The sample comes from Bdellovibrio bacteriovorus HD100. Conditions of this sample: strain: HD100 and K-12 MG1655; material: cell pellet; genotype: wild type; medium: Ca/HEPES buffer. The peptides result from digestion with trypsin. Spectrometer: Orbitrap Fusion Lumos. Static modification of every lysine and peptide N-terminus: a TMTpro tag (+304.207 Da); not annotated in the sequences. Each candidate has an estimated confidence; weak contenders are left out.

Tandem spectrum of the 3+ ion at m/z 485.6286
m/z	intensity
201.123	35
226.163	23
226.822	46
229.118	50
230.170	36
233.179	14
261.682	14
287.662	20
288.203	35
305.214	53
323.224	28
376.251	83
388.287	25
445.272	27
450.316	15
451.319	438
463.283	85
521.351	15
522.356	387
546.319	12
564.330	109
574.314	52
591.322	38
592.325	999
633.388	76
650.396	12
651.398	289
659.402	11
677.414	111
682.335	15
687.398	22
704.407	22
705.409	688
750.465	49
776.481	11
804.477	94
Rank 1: ASEIVEAK
Estimated confidence: high, 99%
Close rivals: none in contention
Matched intensity: 91%
Taxon: Bdellovibrio bacteriovorus
Order taken from the database: none
Assignments: 451.319 is y1 | 226.163 is y1^2+ | 522.356 is y2 | 261.682 is y2^2+ | 651.398 is y3 | 750.465 is y4 | 376.251 is b1 | 463.283 is b2 | 592.325 is b3 | 705.409 is b4 | 804.477 is b5 | 633.388 is y3-H2O | 445.272 is b2-H2O | 574.314 is b3-H2O | 687.398 is b4-H2O | 564.330 is a3 | 677.414 is a4 | 776.481 is a5 | 201.123 is int. VE-CO | 229.118 is int. VE | 305.214 is whole tag